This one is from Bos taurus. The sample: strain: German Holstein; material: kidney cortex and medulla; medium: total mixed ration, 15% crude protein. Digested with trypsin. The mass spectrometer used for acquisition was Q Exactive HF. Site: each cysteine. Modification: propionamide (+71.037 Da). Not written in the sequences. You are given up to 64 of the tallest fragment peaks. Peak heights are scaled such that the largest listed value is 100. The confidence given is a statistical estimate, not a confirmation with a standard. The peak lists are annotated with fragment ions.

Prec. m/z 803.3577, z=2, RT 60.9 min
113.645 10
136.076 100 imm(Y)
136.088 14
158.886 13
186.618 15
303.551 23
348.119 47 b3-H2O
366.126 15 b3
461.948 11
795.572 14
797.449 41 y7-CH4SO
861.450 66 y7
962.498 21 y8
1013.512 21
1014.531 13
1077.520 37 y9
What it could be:
- DSYYDTPELSLM(ox)R - fairly confident, 90%
Mods: oxidation on M12 | Elemental formula: C69H104N16O26S | Theoretical neutral mass: 1604.7028 Da | Share of listed intensity explained: 71% | Bond coverage: 4 of 12 | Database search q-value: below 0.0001 | Protein match: Thiamine-triphosphatase (THTPA, Q8MKF1) | Taxon: Bos taurus | Measured neutral mass: 1604.701 Da | Order not shown by the fragments: D1-Y3, P7-R13